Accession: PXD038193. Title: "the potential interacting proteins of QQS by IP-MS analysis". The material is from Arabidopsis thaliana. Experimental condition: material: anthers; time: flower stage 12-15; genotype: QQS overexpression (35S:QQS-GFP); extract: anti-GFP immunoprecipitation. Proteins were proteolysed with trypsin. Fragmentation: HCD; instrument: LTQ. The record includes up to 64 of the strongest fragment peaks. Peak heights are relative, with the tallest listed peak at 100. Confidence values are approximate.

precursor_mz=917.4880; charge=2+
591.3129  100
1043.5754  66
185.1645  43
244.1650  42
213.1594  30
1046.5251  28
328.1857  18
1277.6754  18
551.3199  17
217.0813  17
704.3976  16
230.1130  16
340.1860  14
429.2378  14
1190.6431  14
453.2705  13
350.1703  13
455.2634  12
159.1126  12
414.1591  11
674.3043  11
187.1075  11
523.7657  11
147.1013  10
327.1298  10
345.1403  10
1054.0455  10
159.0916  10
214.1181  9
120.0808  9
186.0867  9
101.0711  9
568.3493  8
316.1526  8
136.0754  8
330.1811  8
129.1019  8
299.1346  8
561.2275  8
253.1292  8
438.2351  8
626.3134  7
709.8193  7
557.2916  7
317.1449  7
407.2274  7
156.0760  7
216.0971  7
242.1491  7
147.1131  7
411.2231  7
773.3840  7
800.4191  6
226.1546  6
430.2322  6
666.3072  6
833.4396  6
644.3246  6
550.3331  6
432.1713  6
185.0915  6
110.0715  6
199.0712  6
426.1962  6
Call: IVDTQSFPLEIPSYPK
Probability correct: 0.99
Modified residues: none; Molecular formula: C86H132N18O26; Mass error: +3.0 ppm; Share of listed intensity explained: 68%; Backbone bonds with an ion: 12 of 15; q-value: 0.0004; Observed mass: 1832.961 Da; Order not shown by the fragments: I1-V2, P8-L9, P12-S13
Annotated peaks:
| m/z | ion |
|---|---|
| 101.0711 | imm Q |
| 120.0808 | imm F |
| 129.1019 | y1-H2O |
| 136.0754 | imm Y |
| 147.1131 | y1 |
| 185.0915 | int PS |
| 185.1645 | a2 |
| 199.0712 | int DT-H2O |
| 213.1594 | b2 |
| 216.0971 | int QS |
| 217.0813 | int DT |
| 226.1546 | y2-H2O |
| 230.1130 | int TQ |
| 244.1650 | y2 |
| 299.1346 | int TQS-H2O |
| 316.1526 | int VDT |
| 317.1449 | int TQS |
| 327.1298 | int DTQ-H2O |
| 328.1857 | b3 |
| 340.1860 | int PLE |
| 345.1403 | int DTQ |
| 407.2274 | y3 |
| 411.2231 | b4-H2O |
| 429.2378 | b4 |
| 432.1713 | int DTQS |
| 453.2705 | int PLEI |
| 557.2916 | b5 |
| 591.3129 | y5 |
| 626.3134 | b6-H2O |
| 644.3246 | b6 |
| 704.3976 | y6 |
| 773.3840 | b7-H2O |
| 833.4396 | y7 |
| 1043.5754 | y9 |
| 1190.6431 | y10 |
| 1277.6754 | y11 |